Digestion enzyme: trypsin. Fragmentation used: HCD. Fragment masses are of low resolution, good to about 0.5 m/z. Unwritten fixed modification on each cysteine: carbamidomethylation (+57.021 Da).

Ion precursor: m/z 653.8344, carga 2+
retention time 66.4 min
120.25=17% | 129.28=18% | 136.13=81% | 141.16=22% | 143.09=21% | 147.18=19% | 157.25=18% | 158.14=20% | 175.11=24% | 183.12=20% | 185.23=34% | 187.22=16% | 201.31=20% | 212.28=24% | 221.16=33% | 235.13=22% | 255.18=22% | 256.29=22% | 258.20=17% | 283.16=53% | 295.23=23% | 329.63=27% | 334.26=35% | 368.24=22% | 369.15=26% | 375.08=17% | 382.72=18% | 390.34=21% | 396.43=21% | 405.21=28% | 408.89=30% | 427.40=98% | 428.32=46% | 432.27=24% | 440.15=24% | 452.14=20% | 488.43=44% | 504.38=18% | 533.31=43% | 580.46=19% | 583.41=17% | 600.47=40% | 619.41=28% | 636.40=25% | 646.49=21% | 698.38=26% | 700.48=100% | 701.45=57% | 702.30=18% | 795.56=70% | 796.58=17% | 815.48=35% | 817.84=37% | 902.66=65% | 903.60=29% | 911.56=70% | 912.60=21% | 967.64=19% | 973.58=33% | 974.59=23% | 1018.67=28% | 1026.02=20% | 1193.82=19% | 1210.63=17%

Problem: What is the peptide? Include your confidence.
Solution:
1) LGYASDPDLSLR (99%)

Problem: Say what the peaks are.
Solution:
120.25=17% n/a | 129.28=18% n/a | 136.13=81% Imm-Y | 141.16=22% n/a | 143.09=21% a2 | 147.18=19% n/a | 157.25=18% y1-H2O | 158.14=20% y1-NH3 | 175.11=24% y1 | 183.12=20% n/a | 185.23=34% n/a | 187.22=16% n/a | 201.31=20% n/a | 212.28=24% n/a | 221.16=33% n/a | 235.13=22% n/a | 255.18=22% n/a | 256.29=22% n/a | 258.20=17% n/a | 283.16=53% n/a | 295.23=23% n/a | 329.63=27% n/a | 334.26=35% b3 | 368.24=22% n/a | 369.15=26% n/a | 375.08=17% n/a | 382.72=18% n/a | 390.34=21% n/a | 396.43=21% n/a | 405.21=28% b4 | 408.89=30% n/a | 427.40=98% n/a | 428.32=46% n/a | 432.27=24% n/a | 440.15=24% n/a | 452.14=20% n/a | 488.43=44% y4 | 504.38=18% n/a | 533.31=43% n/a | 580.46=19% n/a | 583.41=17% n/a | 600.47=40% n/a | 619.41=28% n/a | 636.40=25% n/a | 646.49=21% n/a | 698.38=26% n/a | 700.48=100% y6 | 701.45=57% y6 isotope | 702.30=18% n/a | 795.56=70% n/a | 796.58=17% n/a | 815.48=35% y7 | 817.84=37% n/a | 902.66=65% y8 | 903.60=29% y8 isotope | 911.56=70% n/a | 912.60=21% n/a | 967.64=19% n/a | 973.58=33% y9 | 974.59=23% y9 isotope | 1018.67=28% n/a | 1026.02=20% n/a | 1193.82=19% n/a | 1210.63=17% n/a

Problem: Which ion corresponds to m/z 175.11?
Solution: The peak at m/z 175.11 is assigned to y1, which represents the last residue (R), charge 1+.

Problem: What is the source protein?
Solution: Metalloprotease, putative (DR_0617, Q9RWP9), residues 315 to 326.

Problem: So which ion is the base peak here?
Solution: The signal at m/z 700.48 is annotated y6: the last 6 residues (PDLSLR), charge 1+.

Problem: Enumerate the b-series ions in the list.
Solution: b3 and b4.